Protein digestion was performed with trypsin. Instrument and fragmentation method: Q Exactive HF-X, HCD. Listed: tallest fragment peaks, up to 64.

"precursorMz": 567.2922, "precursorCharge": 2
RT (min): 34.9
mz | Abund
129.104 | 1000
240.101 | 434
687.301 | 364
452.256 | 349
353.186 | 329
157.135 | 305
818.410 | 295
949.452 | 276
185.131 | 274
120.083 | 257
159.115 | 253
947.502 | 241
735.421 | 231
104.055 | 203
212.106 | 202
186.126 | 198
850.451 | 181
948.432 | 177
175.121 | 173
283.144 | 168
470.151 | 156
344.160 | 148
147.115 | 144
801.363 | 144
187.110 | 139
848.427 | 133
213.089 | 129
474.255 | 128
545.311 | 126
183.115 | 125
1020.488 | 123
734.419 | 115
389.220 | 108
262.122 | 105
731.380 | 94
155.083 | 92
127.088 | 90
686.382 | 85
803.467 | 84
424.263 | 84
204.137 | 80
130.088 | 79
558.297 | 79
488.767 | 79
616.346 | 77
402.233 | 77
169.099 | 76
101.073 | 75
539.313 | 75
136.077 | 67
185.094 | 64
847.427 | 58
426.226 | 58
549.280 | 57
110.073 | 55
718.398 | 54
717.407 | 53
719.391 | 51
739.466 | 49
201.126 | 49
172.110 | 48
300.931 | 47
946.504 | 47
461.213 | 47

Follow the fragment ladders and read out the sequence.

The precursor ion (m/z 567.2922, charge 2+) has a neutral mass of 1132.570 Da.

Starting from water plus a proton (19.018), the y series reads from the C-terminus:
y1 147.115: +128.097 = K
y3 389.220: +242.105 = maybe N + Q; order not shown
y5 616.346: +227.126 = maybe A + R, or L/I + N, or Q + V; order not shown
y6 731.380: +115.034 = D
y7 818.410: +87.030 = S
y8 949.452: +131.042 = M
y9 1020.488: +71.036 = A
MH+ - last y ion: 113.09 = L/I

These singly charged ions give only part of the sequence: LAMSD[gap 227.126][gap 242.105]K. I and L are not distinguished.

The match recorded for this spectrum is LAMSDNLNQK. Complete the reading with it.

227.126 Da is NL, whose residues add up to 227.127.
242.105 Da is NQ, whose residues add up to 242.102.
Its calculated mass is 1132.555 Da, and the precursor gives 1132.570.

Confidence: firm
Fragment ions: {"immonium Q": 101.073, "immonium M": 104.055, "y1-H2O": 129.104, "y1-NH3": 130.088, "y1": 147.115, "a2": 157.135, "b2": 185.131, "y3": 389.220, "y5": 616.346, "y6": 731.380, "y7": 818.410, "y8": 949.452, "y9": 1020.488}